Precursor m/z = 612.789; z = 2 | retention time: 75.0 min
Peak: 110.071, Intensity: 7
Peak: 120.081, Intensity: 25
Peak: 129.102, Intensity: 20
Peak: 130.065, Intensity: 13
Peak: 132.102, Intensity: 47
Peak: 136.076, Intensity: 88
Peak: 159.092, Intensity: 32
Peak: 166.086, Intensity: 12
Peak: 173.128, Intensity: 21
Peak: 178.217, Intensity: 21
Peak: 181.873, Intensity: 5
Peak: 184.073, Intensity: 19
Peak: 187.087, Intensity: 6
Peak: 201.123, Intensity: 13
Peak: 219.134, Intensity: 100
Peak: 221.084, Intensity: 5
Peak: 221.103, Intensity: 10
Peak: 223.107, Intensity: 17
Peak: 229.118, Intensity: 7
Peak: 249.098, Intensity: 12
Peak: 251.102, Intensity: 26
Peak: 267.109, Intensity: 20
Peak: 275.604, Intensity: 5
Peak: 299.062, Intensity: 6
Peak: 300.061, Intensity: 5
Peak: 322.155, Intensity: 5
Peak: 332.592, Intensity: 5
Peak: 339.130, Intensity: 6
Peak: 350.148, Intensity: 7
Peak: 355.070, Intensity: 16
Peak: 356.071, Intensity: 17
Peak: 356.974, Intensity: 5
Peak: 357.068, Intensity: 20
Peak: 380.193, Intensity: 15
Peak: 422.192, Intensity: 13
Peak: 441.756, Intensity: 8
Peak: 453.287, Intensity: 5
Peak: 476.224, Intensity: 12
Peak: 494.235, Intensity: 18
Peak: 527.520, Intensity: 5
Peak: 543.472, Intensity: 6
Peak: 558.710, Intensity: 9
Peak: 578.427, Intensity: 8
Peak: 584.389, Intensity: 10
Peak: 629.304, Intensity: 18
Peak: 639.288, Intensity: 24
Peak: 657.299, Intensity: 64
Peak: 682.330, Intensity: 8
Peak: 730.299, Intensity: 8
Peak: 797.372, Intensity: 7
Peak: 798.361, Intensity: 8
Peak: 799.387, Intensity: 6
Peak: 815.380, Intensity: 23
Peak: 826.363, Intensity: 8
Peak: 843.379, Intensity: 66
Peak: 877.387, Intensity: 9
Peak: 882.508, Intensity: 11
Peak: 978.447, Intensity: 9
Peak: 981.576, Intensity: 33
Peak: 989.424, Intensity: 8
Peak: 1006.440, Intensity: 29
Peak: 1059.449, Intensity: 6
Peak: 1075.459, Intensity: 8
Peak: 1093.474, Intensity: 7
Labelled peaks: y_1 at 132.102, y_2 at 219.134, b_2 at 267.109, b_3 at 380.193, b_4 at 494.235, b_5 at 657.299, b_6 at 843.379, b_6++ at 422.192, b_7 at 1006.440, b_8 at 1093.474, y_2-H2O at 201.123, b_2-H2O at 249.098, b_4-H2O at 476.224, b_5-H2O at 639.288, b_7-NH3 at 989.424, b_8-H2O at 1075.459, a_5 at 629.304, a_6 at 815.380, a_7 at 978.447, int. YS-CO at 223.107, int. YS at 251.102, int. YW-CO at 322.155, int. YW at 350.148, Imm-H at 110.071, Imm-Y at 136.076, Imm-W at 159.092
Candidate: EHLNYWYSL [0.99]
Modifications: none
Monoisotopic mass: 1223.5611 Da
Bonds covered: 7 of 8
Measured neutral mass: 1223.563 Da

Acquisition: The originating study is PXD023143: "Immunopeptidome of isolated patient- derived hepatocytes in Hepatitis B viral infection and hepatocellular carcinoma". Biological source: Homo sapiens. Sample conditions: extract: HLA-I bound peptides (immunoprecipitation). The peptides were analyzed without enzymatic digestion. How were the spectra acquired? On Orbitrap Fusion Lumos, using HCD.